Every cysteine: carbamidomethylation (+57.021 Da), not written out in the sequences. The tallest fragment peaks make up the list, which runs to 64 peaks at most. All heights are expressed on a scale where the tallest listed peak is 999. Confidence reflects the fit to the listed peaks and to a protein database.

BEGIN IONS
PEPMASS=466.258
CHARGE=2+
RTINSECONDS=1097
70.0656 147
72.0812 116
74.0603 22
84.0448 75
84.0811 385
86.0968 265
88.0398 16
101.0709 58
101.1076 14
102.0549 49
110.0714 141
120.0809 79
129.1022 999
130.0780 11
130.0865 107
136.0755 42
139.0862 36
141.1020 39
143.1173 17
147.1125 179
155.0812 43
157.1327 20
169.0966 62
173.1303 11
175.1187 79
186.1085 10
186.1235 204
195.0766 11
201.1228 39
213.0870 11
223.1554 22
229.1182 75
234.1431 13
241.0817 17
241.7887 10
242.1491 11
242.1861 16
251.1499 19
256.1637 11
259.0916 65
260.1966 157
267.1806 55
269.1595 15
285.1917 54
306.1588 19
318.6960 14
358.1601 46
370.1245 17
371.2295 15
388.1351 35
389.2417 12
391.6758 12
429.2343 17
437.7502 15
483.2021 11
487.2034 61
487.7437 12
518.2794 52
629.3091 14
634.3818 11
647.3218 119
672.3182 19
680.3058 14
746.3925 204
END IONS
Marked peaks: 147.1125 -> y(1) +K, 260.1966 -> y(2) +L, 389.2417 -> y(3) +E, 518.2794 -> y(4) +E, 647.3218 -> y(5) +E, 746.3925 -> y(6) +V, 437.7502 -> y(7)(2+) +K, 186.1235 -> b(2) +GK, 285.1917 -> b(3) +V, 672.3182 -> b(6) +EEE, 129.1022 -> y(1)-H2O, 130.0865 -> y(1)-NH3, 242.1861 -> y(2)-H2O, 371.2295 -> y(3)-H2O, 629.3091 -> y(5)-H2O, 429.2343 -> y(7)-NH3(2+), 169.0966 -> b(2)-NH3, 267.1806 -> b(3)-H2O, 358.1601 -> int. VEE, 370.1245 -> int. EEE-H2O, 388.1351 -> int. EEE, 487.2034 -> int. VEEE, 72.0812 -> V immonium, 84.0448 -> E-H2O immonium, 84.0811 -> K-NH3 immonium, 86.0968 -> L/I immonium, 101.1076 -> K immonium, 102.0549 -> E immonium
Peptide candidates:
1. GKVEEELK (prob. 0.99)
Modified residues: none; Molecular formula: C40H70N10O15; Monoisotopic mass: 930.5022 Da; Matched intensity: 74%; Cleavages seen: 7 of 7; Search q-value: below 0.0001; Neutral mass: 930.501 Da; Stretches of unproven order: none

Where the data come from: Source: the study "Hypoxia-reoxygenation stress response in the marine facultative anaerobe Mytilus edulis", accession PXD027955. Organism(s): Mytilus edulis. Proteins were subjected to digestion with trypsin. Mass spectrometer used: Q Exactive.